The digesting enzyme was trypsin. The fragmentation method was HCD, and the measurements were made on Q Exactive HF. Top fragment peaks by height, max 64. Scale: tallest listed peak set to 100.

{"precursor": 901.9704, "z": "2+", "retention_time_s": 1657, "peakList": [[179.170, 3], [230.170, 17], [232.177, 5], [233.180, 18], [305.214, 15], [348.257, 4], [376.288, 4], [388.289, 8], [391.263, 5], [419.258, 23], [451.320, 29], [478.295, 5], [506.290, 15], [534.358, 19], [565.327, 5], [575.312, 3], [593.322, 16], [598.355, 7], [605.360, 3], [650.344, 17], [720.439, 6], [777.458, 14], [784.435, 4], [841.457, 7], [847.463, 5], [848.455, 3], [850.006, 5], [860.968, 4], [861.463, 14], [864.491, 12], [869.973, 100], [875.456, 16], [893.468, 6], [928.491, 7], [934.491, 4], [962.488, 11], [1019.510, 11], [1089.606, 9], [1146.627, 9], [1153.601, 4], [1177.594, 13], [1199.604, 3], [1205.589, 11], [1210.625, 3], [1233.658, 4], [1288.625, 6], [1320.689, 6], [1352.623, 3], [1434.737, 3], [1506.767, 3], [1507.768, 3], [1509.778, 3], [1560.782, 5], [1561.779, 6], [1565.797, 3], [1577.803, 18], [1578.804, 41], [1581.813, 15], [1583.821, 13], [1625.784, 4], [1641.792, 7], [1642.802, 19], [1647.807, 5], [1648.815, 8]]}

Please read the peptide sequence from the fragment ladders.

The precursor m/z of 901.9704 at charge 2+ translates to a neutral mass of 1801.926 Da.

y ladder from the C-terminus, baseline water + proton = 19.018:
y1 451.320: +432.302 = K(+304.21)
y2 598.355: +147.035 = M(+15.99)
y3 784.435: +186.080 = W
y4 841.457: +57.022 = G
y5 928.491: +87.034 = S
y7 1153.601: +225.110 = possibly P + Q
y8 1210.625: +57.024 = G
Mass difference, last y ion to MH+: 592.31 = possibly C(+57.02) + Q, after taking off the terminal +304.21

The b series goes from the N-terminus, and its starting value is a proton (1.007):
b1 419.258: +418.251 = N with the terminal +304.21
b2 506.290: +87.032 = S
b3 593.322: +87.032 = S
b4 650.344: +57.022 = G
b6 875.456: +225.112 = possibly P + Q
b7 962.488: +87.032 = S
b8 1019.510: +57.022 = G
b9 1205.589: +186.079 = W
b10 1352.623: +147.034 = M(+15.99)
Subtract the last b ion from the whole peptide (MH+, less water): 432.30 = K(+304.21)

Reading, N- to C-terminus: (+304.21)-NSSG<gap 225.112>SGWM(+15.99)K(+304.21) (unresolved stretches are given as masses).

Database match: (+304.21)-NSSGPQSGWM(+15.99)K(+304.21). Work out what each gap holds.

225.112 Da is PQ, whose residues add up to 225.111.
Peptide mass: 1801.928 Da (calculated).

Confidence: 0.99
Assignments:
m/z 869.973: p-64^2
m/z 451.320: y(1)
m/z 419.258: b(1)
m/z 534.358: y(2)-64
m/z 650.344: b(4)
m/z 875.456: b(6)
m/z 593.322: b(3)
m/z 305.214: intact tag
m/z 506.290: b(2)
m/z 777.458: y(4)-64
m/z 1177.594: a(9)
m/z 864.491: y(5)-64
m/z 1205.589: b(9)
m/z 1019.510: b(8)
m/z 962.488: b(7)
m/z 1089.606: y(7)-64
m/z 1146.627: y(8)-64
m/z 598.355: y(2)
m/z 841.457: y(4)
m/z 928.491: y(5)
m/z 720.439: y(3)-64
m/z 893.468: p-17^2
m/z 1320.689: y(10)-64
m/z 1288.625: b(10)-64
m/z 565.327: a(3)
m/z 847.463: a(6)
m/z 391.263: a(1)
m/z 478.295: a(2)
m/z 1233.658: y(9)-64
m/z 1153.601: y(7)
m/z 784.435: y(3)
m/z 934.491: a(7)
m/z 1210.625: y(8)
m/z 575.312: b(3)-18
m/z 1352.623: b(10)